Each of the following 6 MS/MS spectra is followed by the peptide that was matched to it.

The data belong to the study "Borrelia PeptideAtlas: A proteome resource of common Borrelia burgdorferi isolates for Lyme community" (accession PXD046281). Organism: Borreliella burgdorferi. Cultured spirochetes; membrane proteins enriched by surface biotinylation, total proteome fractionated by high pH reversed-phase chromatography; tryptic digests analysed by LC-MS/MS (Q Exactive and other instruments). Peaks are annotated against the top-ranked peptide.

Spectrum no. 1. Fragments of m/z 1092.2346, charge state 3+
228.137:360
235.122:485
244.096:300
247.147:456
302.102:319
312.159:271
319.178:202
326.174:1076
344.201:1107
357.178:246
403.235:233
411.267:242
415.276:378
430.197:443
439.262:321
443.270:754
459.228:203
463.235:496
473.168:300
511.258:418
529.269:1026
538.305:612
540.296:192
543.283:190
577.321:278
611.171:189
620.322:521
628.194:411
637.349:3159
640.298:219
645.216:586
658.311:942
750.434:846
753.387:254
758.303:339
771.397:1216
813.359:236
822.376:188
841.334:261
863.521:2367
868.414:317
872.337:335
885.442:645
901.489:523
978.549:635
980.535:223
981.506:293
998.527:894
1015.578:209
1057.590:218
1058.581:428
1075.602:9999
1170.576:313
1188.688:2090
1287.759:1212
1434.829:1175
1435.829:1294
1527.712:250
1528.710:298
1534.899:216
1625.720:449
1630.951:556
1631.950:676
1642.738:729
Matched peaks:
1075.602,y9
637.349,y5
863.521,y7
1188.688,y10
1435.829,y12 iso1
771.397,b7
1287.759,y11
1434.829,y12
344.201,internal PVF
326.174,internal IPD
529.269,b5
658.311,b6
998.527,b9
750.434,y6
443.270,internal PVFV
1642.738,b15
1631.950,y14 iso1
885.442,b8
978.549,y8
538.305,y9 2+
1630.951,y14
620.322,y5-NH3
463.235,internal PHLD
235.122,internal PH
247.147,internal VF
1625.720,b15-NH3
430.197,b4
1058.581,y9-NH3
511.258,b5-H2O
228.137,internal IN
439.262,internal IPDI
302.102,b3
868.414,b8-NH3
1170.576,b11
244.096,internal NE
473.168,internal DNEN
1528.710,b14 iso1
981.506,b9-NH3
312.159,internal DPV
753.387,b7-H2O
1527.712,b14
357.178,internal EIN
813.359,b15-NH3 2+
403.235,y3
640.298,b6-H2O
1057.590,y9-H2O
459.228,internal DPVF
319.178,y5 2+
540.296,y4
First choice: N(deam)GEKVEINIGDNENDPVFVIPDILPHLDR selected as M+2 (prob. 0.95)
Backbone bonds with an ion: 20 of 28 | Measured neutral mass: 3273.682 Da (M+2 peak)

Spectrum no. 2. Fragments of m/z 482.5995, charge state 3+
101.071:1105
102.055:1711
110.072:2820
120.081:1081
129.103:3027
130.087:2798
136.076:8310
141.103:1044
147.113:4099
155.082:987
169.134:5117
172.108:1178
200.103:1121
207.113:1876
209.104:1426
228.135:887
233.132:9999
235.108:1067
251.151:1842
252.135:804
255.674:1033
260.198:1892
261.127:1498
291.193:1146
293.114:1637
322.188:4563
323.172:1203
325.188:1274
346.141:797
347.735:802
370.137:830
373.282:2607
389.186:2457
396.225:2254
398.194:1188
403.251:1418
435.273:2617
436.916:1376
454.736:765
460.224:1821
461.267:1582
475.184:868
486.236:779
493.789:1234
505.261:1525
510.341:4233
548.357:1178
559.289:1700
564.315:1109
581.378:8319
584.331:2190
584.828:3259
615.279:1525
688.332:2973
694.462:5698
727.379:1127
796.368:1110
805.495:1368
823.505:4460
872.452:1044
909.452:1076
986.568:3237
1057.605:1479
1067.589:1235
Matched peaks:
233.132,a2
581.378,y5
136.076,immonium Y
694.462,y6
322.188,internal IAH
823.505,y7
510.341,y4
147.113,y1
584.828,y10-NH3 2+
986.568,y8
129.103,y1-H2O
688.332,b6-CH4SO
110.072,immonium H
130.087,y1-NH3
435.273,internal IAHL
373.282,y3
389.186,b3
396.225,b4-CH4SO
584.331,y10-H2O 2+
260.198,y2
207.113,internal AY-CO
251.151,internal HL
460.224,b4
102.055,immonium E
559.289,b5-CH4SO
293.114,internal YE
461.267,precursor-CH4SO 3+
261.127,b2
1057.605,y9
209.104,internal AH
403.251,y7-H2O 2+
805.495,y7-H2O
325.188,b3-CH4SO
493.789,y8 2+
172.108,internal QA-CO
291.193,y5 2+
200.103,internal QA
101.071,immonium Q
235.108,internal AY
872.452,b8-CH4SO
255.674,y4 2+
347.735,y6 2+
First choice: M(ox)IQAYEIAHLIK (prob. 0.99)
Backbone bonds with an ion: 10 of 11 | Measured neutral mass: 1444.777 Da

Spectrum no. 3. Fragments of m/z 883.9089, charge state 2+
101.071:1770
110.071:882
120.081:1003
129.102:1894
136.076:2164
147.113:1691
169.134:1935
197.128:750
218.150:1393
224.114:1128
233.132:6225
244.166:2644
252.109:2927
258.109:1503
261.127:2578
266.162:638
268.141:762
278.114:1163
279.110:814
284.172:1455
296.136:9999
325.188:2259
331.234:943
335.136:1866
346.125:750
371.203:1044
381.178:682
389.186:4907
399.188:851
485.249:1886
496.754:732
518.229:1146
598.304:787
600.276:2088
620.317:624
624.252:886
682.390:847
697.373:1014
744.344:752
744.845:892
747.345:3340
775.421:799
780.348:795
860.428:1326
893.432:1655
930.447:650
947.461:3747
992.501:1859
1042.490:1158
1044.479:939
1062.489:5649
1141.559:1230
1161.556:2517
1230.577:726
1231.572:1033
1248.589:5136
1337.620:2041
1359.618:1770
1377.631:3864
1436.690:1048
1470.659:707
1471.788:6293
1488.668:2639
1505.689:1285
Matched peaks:
233.132,a2
1062.489,y9
1248.589,y11
389.186,b3
1377.631,y12
947.461,y8
747.345,y6
1488.668,y13-NH3
261.127,b2
1161.556,y10
325.188,b3-CH4SO
600.276,y5
129.102,y1-H2O
485.249,y4
101.071,immonium Q
1359.618,y12-H2O
147.113,y1
258.109,internal QE
284.172,y2
860.428,y7
1505.689,y13
518.229,b4
371.203,y3
1231.572,y11-NH3
120.081,immonium F
1044.479,y9-H2O
744.845,y13-H2O 2+ iso1
110.071,immonium H
744.344,y13-H2O 2+
197.128,b2-CH4SO
1230.577,y11-H2O
266.162,y2-H2O
First choice: M(ox)LQESVDSLFDNSHK selected as M+1 (prob. 0.99)
Backbone bonds with an ion: 13 of 14 | Measured neutral mass: 1765.803 Da (M+1 peak)

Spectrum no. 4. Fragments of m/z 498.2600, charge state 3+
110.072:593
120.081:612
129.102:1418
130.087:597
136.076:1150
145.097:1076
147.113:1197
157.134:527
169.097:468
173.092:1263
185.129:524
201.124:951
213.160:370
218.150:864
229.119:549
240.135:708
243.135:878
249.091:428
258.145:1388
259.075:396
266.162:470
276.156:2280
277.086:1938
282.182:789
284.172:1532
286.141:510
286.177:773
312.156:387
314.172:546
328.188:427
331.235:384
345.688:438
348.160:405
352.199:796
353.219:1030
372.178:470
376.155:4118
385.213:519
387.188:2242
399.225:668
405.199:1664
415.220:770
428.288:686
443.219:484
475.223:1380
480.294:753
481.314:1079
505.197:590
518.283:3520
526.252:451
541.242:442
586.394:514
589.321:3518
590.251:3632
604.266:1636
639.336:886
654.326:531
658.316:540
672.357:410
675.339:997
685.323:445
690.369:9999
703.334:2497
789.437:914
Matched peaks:
690.369,y6
376.155,b3
590.251,b5
518.283,y4
589.321,y5
703.334,b6
276.156,y2
387.188,y3-H2O
277.086,b2
405.199,y3
129.102,y1-H2O
258.145,y2-H2O
475.223,b4
173.092,internal TA
147.113,y1
145.097,internal TA-CO
675.339,a6
201.124,internal VT
789.437,y7
639.336,b6-CH4SO
243.135,internal IE
286.177,internal TAI
415.220,internal TAIE
130.087,y1-NH3
229.119,internal EV
314.172,internal VVD
157.134,internal AI-CO
185.129,internal AI
443.219,internal EVVD
372.178,internal IEE
526.252,b5-CH4SO
685.323,b6-H2O
345.688,y6 2+
249.091,a2
328.188,internal EVV
672.357,y6-H2O
348.160,a3
259.075,b2-H2O
312.156,b3-CH4SO
213.160,internal LV
First choice: M(ox)EVVDLVTAIEEK selected as M+1 (prob. 0.99)
Backbone bonds with an ion: 11 of 12 | Measured neutral mass: 1491.758 Da (M+1 peak)

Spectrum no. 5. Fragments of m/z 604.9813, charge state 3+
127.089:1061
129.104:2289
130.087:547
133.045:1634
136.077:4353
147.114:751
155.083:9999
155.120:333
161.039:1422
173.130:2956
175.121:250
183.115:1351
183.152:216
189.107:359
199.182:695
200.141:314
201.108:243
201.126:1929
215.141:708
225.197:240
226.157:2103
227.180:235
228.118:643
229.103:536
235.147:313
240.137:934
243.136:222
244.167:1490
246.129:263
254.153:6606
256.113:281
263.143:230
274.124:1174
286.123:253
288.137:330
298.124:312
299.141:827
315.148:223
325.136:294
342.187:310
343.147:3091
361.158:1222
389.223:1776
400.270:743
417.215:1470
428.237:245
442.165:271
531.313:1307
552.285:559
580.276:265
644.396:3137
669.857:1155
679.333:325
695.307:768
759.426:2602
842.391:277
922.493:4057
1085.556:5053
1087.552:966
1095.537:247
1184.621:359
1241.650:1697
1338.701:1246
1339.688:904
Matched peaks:
155.083,internal PG
254.153,internal PGV
1085.556,y8
136.077,immonium Y
922.493,y7
644.396,y5
343.147,b3-H2O
173.130,internal LS-CO
759.426,y6
129.104,y1-H2O
226.157,y2-H2O
201.126,internal LS
1241.650,y10
133.045,a1
244.167,y2
417.215,internal PGVY
183.115,internal LS-H2O
531.313,y4
1338.701,y11
361.158,b3
274.124,b2
669.857,y11 2+
127.089,internal PG-CO
1339.688,y11 iso1
695.307,internal PGVYYD
147.114,y1
400.270,y3
130.087,y1-NH3
1184.621,y9
235.147,internal VY-CO
256.113,b2-H2O
442.165,internal YYD
580.276,internal PGVYY
246.129,a2
263.143,internal VY
First choice: C(cam)LSIPGVYYDLMRPK selected as M+1 (prob. 0.99)
Backbone bonds with an ion: 13 of 14 | Measured neutral mass: 1811.922 Da (M+1 peak)

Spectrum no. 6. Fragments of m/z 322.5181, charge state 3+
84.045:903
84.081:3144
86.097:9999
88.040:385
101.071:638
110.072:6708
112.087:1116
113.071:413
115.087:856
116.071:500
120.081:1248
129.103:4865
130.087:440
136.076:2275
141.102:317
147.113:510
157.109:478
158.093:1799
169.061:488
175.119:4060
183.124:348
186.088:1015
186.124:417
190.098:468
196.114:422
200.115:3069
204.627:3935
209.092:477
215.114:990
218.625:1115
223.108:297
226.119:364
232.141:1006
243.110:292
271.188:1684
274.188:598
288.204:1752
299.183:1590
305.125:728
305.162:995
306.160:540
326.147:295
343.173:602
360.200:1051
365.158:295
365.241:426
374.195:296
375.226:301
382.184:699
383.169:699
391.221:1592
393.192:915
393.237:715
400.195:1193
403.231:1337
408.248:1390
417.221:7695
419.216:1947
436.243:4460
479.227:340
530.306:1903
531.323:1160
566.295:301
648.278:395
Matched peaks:
86.097,immonium L/I
417.221,y4
110.072,immonium H
175.119,y1
530.306,y5
158.093,y1-NH3
400.195,y4-NH3
112.087,immonium R-NH3
360.200,y3
186.088,internal GQ
232.141,y2
215.114,y2-NH3
84.045,immonium Q-NH3
101.071,immonium Q
343.173,y3-NH3
157.109,y1-H2O
243.110,internal GQG
First choice: (ac)-RVHLGQGR selected as M+1 (prob. 0.90)
Backbone bonds with an ion: 5 of 7 | Measured neutral mass: 964.532 Da (M+1 peak)